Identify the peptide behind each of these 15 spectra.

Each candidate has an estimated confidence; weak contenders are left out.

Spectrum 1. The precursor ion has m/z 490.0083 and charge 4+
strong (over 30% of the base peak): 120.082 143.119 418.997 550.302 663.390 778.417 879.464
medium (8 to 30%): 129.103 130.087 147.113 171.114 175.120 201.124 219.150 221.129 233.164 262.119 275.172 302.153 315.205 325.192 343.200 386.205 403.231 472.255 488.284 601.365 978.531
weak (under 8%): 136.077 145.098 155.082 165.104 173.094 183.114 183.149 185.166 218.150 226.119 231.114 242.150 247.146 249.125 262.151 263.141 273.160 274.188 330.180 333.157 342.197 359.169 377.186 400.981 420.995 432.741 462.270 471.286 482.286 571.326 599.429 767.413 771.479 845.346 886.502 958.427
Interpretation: GHYTEGAELIDAVLDVVR
Certainty: 0.90
Calculated mass: 1955.9953 Da
Share of listed intensity explained: 9%
Cleavages seen: 8 of 17
Peaks accounted for:
175.120 y1
488.284 y4
601.365 y5
845.346 b8
136.077 imm(Y)
958.427 b9
274.188 y2
886.502 y8
771.479 y7

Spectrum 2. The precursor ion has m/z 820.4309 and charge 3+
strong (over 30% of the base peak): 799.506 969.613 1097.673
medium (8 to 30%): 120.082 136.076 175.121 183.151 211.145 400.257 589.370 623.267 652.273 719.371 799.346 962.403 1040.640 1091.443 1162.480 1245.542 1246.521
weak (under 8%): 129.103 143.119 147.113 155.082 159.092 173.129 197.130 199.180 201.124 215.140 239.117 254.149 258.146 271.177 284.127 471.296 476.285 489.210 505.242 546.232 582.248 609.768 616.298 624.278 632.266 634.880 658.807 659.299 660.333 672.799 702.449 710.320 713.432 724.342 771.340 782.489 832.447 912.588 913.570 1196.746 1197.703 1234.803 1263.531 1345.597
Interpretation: SYTHYFYEATVGAGLPIISTLR
Certainty: 0.99
Calculated mass: 2458.2533 Da
Share of listed intensity explained: 81%
Cleavages seen: 16 of 21
Peaks accounted for:
799.506 y7
1097.673 y11
969.613 y9
136.076 imm(Y)
1245.542 b10-H2O
589.370 y5
120.082 imm(F)
1091.443 b8
400.257 y7++
183.151 internal-LP-CO
799.346 b6
1162.480 b9
652.273 b5
175.121 y1
211.145 internal-LP
623.267 b10-H2O++
962.403 b7
1040.640 y10
173.129 internal-TV-CO
912.588 y8
1263.531 b10
702.449 y6
489.210 b4
476.285 y4
201.124 internal-TV
215.140 internal-TL
624.278 a5
258.146 internal-TVG
672.799 b11-H2O++
271.177 y2-NH3
1196.746 y12
546.232 b8++
632.266 b10++
782.489 y7-NH3
197.130 internal-TL-H2O
710.320 b12++
239.117 internal-TH

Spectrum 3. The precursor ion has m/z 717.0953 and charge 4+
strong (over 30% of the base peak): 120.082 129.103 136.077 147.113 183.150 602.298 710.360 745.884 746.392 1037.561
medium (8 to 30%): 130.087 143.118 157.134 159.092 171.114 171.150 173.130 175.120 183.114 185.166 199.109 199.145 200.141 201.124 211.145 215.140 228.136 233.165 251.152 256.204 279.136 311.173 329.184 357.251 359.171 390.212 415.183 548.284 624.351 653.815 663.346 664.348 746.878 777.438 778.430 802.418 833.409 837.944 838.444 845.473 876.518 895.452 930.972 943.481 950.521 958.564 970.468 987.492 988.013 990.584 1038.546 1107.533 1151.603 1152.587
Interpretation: DSSGPTTDMLADALAIAQHHDAVSGTQR
Certainty: 0.90
Calculated mass: 2864.3359 Da
Share of listed intensity explained: 27%
Cleavages seen: 13 of 27
Peaks accounted for:
746.392 y14++ isotope
745.884 y14++
710.360 y13++
970.468 y9
175.120 y1
930.972 y18++
895.452 y17++
838.444 y16++ isotope
802.418 y15++
833.409 y8
1107.533 y10
837.944 y16++
548.284 y5
987.492 y19++
653.815 y12++
415.183 internal-PTTD

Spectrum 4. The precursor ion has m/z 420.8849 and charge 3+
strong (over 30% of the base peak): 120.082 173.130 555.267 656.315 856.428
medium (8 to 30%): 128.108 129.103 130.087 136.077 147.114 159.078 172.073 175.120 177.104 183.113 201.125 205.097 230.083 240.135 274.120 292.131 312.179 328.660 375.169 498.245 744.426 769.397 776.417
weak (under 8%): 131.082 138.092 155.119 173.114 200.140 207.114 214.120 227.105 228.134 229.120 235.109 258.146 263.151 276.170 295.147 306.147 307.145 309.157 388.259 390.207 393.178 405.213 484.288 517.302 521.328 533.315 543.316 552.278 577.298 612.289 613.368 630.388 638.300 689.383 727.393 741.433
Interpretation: VTGFSITGGEHR
Certainty: 0.99
Calculated mass: 1259.6258 Da
Share of listed intensity explained: 70%
Cleavages seen: 9 of 11
Peaks accounted for:
656.315 y6
120.082 imm(F)
173.130 a2
555.267 y5
856.428 y8
175.120 y1
312.179 y2
201.125 b2
177.104 internal-GF-CO
769.397 y7
498.245 y4
292.131 internal-GFS
274.120 internal-GFS-H2O
328.660 y6++
205.097 internal-GF
183.113 b2-H2O
240.135 b3-H2O
159.078 internal-TG
306.147 internal-TGF
131.082 internal-TG-CO
235.109 internal-FS
638.300 y6-H2O
258.146 b3
393.178 internal-TGFS
207.114 internal-FS-CO
405.213 b4

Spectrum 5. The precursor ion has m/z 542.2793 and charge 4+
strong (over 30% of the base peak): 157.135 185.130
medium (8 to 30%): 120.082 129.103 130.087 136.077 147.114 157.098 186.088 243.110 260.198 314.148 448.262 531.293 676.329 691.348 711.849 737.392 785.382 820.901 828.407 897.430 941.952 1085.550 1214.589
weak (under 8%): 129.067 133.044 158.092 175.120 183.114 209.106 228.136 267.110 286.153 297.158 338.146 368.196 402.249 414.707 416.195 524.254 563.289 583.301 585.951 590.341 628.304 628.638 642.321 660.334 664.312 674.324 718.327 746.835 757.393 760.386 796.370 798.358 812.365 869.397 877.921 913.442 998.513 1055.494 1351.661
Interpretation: AIVGANAFAHESGIHQDGMLK
Certainty: 0.99
Calculated mass: 2165.0688 Da
Share of listed intensity explained: 74%
Cleavages seen: 17 of 20
Peaks accounted for:
157.135 a2
185.130 b2
676.329 y12++
129.103 y1-H2O
147.114 y1
157.098 internal-VG
711.849 y13++
120.082 imm(F)
828.407 y7
785.382 y14++
1085.550 y10
448.262 y4
130.087 y1-NH3
941.952 y18++
243.110 internal-GAN
1214.589 y11
691.348 y6
314.148 internal-GANA
186.088 internal-AN
820.901 y15++
260.198 y2
563.289 y5
228.136 internal-VGA
414.707 y7++
877.921 y16++
674.324 y6-NH3
628.638 y18+++ isotope
209.106 internal-AH
129.067 internal-GA
998.513 y9
267.110 internal-HE
1351.661 y12
628.304 y18+++
158.092 internal-AN-CO
913.442 y17++
338.146 internal-AHE

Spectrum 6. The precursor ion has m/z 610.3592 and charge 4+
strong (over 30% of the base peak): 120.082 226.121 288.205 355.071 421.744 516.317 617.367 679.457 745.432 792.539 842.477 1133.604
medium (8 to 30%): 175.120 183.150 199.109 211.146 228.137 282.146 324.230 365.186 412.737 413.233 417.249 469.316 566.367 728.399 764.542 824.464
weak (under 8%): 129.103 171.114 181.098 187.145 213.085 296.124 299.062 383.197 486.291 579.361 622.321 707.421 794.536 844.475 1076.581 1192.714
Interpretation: KLNLPILPTTTIGSFPQTVELR
Certainty: 0.99
Calculated mass: 2437.3944 Da
Share of listed intensity explained: 85%
Cleavages seen: 13 of 21
Peaks accounted for:
842.477 y7
120.082 imm(F)
617.367 y5
792.539 b7
679.457 b6
421.744 y7++
288.205 y2
745.432 y6
226.121 internal-PQ
1133.604 y10
516.317 y4
413.233 y7-NH3++
469.316 b4
412.737 y7-H2O++
175.120 y1
324.230 internal-LPI
417.249 y3
824.464 y7-H2O
764.542 a7
566.367 b5
228.137 internal-LN
199.109 internal-PT
728.399 y6-NH3
183.150 internal-LP-CO
211.146 internal-LP
171.114 internal-IG
1076.581 y9
181.098 internal-PT-H2O

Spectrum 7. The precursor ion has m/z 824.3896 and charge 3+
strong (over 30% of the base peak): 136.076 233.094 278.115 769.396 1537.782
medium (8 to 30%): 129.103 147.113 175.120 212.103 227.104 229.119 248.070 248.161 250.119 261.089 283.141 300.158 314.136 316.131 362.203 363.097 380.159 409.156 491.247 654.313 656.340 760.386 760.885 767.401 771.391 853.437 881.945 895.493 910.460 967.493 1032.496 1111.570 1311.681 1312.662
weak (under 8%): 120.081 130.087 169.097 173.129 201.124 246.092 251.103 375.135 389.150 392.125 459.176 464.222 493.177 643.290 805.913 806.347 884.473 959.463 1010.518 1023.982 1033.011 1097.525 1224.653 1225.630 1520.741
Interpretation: YNMENGGPAPESITDKIYENTK
Certainty: 0.99
Calculated mass: 2470.1322 Da
Share of listed intensity explained: 78%
Cleavages seen: 18 of 21
Peaks accounted for:
136.076 imm(Y)
278.115 b2
769.396 y13++
1537.782 y13
654.313 y5
261.089 b2-NH3
129.103 y1-H2O
1111.570 y9
967.493 y18++
853.437 y15++
910.460 y17++
212.103 internal-GGP
362.203 y3
767.401 y6
895.493 y7
147.113 y1
881.945 y16++
491.247 y4
760.885 y13-NH3++
1311.681 y11
656.340 y11++
250.119 a2
227.104 internal-PE
409.156 b3
283.141 internal-GGPA
760.386 y13-H2O++
248.161 y2
314.136 internal-PES
1520.741 y13-NH3
130.087 y1-NH3
375.135 internal-NME
1224.653 y10
1010.518 y8
201.124 internal-SI
246.092 internal-NM
1097.525 y20++
169.097 internal-PA
173.129 internal-SI-CO
392.125 b3-NH3

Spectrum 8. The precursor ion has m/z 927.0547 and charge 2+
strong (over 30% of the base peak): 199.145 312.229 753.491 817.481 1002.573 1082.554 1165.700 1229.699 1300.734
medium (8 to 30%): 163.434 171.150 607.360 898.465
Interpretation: VVILGAAGGIGQPLSLLM(ox)K
Certainty: 0.90
Calculated mass: 1852.0856 Da
Share of listed intensity explained: 72%
Cleavages seen: 6 of 18
Peaks accounted for:
199.145 b2
312.229 b3
817.481 y7
1229.699 y12
1002.573 y9
1300.734 y13
1165.700 y12-CH4SO
753.491 y7-CH4SO
171.150 a2

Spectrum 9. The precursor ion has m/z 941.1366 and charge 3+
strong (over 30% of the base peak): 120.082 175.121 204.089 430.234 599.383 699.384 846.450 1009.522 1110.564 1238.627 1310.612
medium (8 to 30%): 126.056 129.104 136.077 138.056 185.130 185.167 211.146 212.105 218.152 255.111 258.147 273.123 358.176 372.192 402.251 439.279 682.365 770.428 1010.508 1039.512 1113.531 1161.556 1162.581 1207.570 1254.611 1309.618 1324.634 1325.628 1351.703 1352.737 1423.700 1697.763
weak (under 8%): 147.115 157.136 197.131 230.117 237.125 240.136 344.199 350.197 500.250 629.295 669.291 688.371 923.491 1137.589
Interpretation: GTNVQEGEAGGITQQIGATYFPAENIR
Certainty: 0.99
Calculated mass: 2820.3678 Da
Share of listed intensity explained: 58%
Cleavages seen: 13 of 26
Peaks accounted for:
1238.627 y11
699.384 y6
846.450 y7
1009.522 y8
1110.564 y9
120.082 imm(F)
175.121 y1
1351.703 y12
372.192 b4
1325.628 b14-NH3
136.077 imm(Y)
273.123 b3
358.176 internal-TQQ
255.111 b3-H2O
402.251 y3
682.365 y6-NH3
212.105 internal-TQ-H2O
1324.634 b14-H2O
1113.531 b12
629.295 b6
500.250 b5
344.199 a4
350.197 y6++
669.291 b7-NH3
230.117 internal-TQ

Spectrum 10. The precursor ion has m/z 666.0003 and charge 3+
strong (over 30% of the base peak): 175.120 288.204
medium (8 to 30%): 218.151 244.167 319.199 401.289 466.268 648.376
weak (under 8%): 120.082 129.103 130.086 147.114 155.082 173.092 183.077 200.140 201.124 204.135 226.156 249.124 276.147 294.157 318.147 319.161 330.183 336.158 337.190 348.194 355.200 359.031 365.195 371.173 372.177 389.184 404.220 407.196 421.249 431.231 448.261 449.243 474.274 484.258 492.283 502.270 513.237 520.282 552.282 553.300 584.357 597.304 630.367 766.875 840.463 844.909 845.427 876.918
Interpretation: GVHAM(ox)GGM(ox)AAQIPIRDDPK
Certainty: 0.90
Calculated mass: 1994.9666 Da
Share of listed intensity explained: 12%
Cleavages seen: 5 of 18
Peaks accounted for:
244.167 y2
129.103 a2
147.114 y1
840.463 y7
130.086 y1-NH3
294.157 b3
276.147 b3-H2O
226.156 y2-H2O
365.195 b4
876.918 b17++

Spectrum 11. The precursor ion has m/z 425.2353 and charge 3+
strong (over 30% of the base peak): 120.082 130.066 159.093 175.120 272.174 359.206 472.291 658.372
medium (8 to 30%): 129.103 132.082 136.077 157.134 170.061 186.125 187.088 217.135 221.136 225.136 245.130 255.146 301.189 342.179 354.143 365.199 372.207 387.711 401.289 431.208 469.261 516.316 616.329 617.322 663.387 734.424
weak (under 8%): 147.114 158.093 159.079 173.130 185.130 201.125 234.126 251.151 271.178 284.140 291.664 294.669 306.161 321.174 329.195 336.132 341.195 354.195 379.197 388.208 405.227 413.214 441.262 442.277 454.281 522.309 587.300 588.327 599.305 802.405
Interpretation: GKWPFWISPR
Certainty: 0.99
Calculated mass: 1272.6768 Da
Share of listed intensity explained: 65%
Cleavages seen: 8 of 9
Peaks accounted for:
472.291 y4
359.206 y3
159.093 imm(W)
120.082 imm(F)
175.120 y1
658.372 y5
272.174 y2
255.146 y2-NH3
616.329 b5
431.208 internal-WPF
186.125 b2
372.207 b3
245.130 internal-PF
217.135 internal-PF-CO
469.261 b4
342.179 y3-NH3
802.405 b6
454.281 y4-H2O
599.305 b5-NH3
158.093 y1-NH3
201.125 internal-IS
354.195 b3-H2O
321.174 y5-NH3++
284.140 internal-WP
173.130 internal-IS-CO
341.195 y3-H2O
441.262 a4

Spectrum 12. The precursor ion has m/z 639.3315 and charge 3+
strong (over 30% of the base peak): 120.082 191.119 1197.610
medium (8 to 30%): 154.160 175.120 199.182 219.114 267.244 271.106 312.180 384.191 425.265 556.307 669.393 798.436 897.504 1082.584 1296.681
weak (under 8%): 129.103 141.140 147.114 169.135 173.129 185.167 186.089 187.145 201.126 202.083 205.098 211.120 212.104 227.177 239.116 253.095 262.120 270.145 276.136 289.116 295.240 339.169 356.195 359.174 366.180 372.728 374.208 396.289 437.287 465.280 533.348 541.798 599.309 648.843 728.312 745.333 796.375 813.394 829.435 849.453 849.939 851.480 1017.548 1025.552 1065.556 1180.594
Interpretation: AFGGSSIVDGQVELMLHR
Certainty: 0.99
Calculated mass: 1914.9622 Da
Share of listed intensity explained: 70%
Cleavages seen: 12 of 17
Peaks accounted for:
120.082 imm(F)
191.119 a2
1197.610 y10
1082.584 y9
798.436 y6
1296.681 y11
897.504 y7
219.114 b2
556.307 y4
669.393 y5
175.120 y1
425.265 y3
312.180 y2
173.129 internal-SI-CO
201.126 internal-SI
648.843 y11++
270.145 y4-NH3++
205.098 internal-FG
1180.594 y10-NH3
262.120 internal-FGG
599.309 y10++
276.136 b3
541.798 y9++
289.116 internal-GGSS
186.089 internal-GQ
1065.556 y9-NH3
202.083 internal-GGS

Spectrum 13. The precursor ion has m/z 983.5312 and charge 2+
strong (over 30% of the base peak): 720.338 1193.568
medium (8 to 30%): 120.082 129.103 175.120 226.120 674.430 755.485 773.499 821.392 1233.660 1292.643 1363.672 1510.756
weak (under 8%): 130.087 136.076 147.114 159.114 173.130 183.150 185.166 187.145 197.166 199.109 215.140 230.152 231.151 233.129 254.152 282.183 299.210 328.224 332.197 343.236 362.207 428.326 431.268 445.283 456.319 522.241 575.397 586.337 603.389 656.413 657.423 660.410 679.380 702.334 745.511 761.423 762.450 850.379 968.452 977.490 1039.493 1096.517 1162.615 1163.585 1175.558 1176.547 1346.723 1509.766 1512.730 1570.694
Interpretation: KTILFAVPGAFTPTC(cam)SQK
Certainty: 0.99
Calculated mass: 1965.0394 Da
Share of listed intensity explained: 75%
Cleavages seen: 14 of 17
Peaks accounted for:
1193.568 y11
720.338 y6
773.499 b7
129.103 y1-H2O
1292.643 y12
674.430 b6
1363.672 y13
1510.756 y14
120.082 imm(F)
821.392 y7
755.485 b7-H2O
226.120 internal-PGA
1176.547 y11-NH3
603.389 b5
1175.558 y11-H2O
215.140 internal-TI
968.452 y8
1096.517 y10
445.283 internal-ILFA
456.319 b4
328.224 internal-TIL
147.114 y1
343.236 b3
130.087 y1-NH3
431.268 internal-LFAV
1039.493 y9
522.241 y4
702.334 y6-H2O
332.197 internal-LFA
428.326 a4
187.145 internal-TI-CO
575.397 a5
362.207 y3
230.152 b2
199.109 internal-TP
656.413 b6-H2O
254.152 internal-VPG

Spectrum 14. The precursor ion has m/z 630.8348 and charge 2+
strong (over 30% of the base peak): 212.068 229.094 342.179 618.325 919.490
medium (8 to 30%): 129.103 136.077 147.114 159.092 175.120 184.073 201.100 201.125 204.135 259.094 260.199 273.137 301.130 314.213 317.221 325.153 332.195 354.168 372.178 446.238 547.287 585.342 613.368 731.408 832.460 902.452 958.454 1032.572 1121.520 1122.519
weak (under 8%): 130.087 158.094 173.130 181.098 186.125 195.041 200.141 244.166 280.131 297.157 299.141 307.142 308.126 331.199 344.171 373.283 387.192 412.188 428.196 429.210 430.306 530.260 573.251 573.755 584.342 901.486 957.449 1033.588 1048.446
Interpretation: NNISTLATNGAGK
Certainty: 0.99
Calculated mass: 1259.6470 Da
Share of listed intensity explained: 58%
Cleavages seen: 10 of 12
Peaks accounted for:
229.094 b2
919.490 y10
618.325 y7
212.068 b2-NH3
342.179 b3
129.103 y1-H2O
547.287 y6
832.460 y9
147.114 y1
731.408 y8
204.135 y2
446.238 y5
325.153 b3-NH3
1032.572 y11
332.195 y4
201.125 internal-IS
201.100 a2
130.087 y1-NH3
901.486 y10-H2O
429.210 b4
186.125 y2-H2O
412.188 b4-NH3
530.260 b5
173.130 internal-IS-CO

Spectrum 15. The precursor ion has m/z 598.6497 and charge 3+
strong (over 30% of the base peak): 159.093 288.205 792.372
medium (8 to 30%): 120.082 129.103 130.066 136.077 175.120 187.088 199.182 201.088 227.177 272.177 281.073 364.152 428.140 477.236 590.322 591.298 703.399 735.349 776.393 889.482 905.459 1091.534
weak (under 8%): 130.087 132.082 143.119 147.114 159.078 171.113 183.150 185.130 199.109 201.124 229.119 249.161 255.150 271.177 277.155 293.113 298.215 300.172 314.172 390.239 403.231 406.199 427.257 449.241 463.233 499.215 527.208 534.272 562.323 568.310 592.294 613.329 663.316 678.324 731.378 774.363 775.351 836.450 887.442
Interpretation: IIAEYIWIGGSGMDIR
Certainty: 0.99
Calculated mass: 1792.9182 Da
Share of listed intensity explained: 75%
Cleavages seen: 14 of 15
Peaks accounted for:
792.372 y8
288.205 y2
159.093 imm(W)
199.182 a2
364.152 internal-AEY
477.236 internal-IAEY
735.349 y7
175.120 y1
590.322 b5
905.459 y9
136.077 imm(Y)
591.298 y5
227.177 b2
272.177 internal-IW-CO
1091.534 y10
889.482 b7
703.399 b6
201.088 internal-AE
678.324 y6
562.323 a5
185.130 internal-IA
774.363 y8-H2O
300.172 internal-IW
314.172 internal-IAE
249.161 internal-YI-CO
427.257 b4
171.113 internal-IG
403.231 y3
201.124 internal-DI-CO
277.155 internal-YI
406.199 internal-EYI
229.119 internal-DI
143.119 internal-IG-CO
463.233 internal-YIW
887.442 y9-H2O
534.272 y4
775.351 y8-NH3
293.113 internal-EY
298.215 b3
271.177 y2-NH3

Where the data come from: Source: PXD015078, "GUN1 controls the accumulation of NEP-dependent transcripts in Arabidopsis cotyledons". The sample analysed here came from Arabidopsis thaliana. Soluble protein extracts from 6-day-old seedlings grown on plates with or without the plastid translation inhibitor lincomycin were analysed by DDA proteomics to find chloroplast transit peptide fragments. Wild type and gun1 mutants were compared; the runs here are wild type (Col-0) only. Cleaved with trypsin. The instrument was Q Exactive.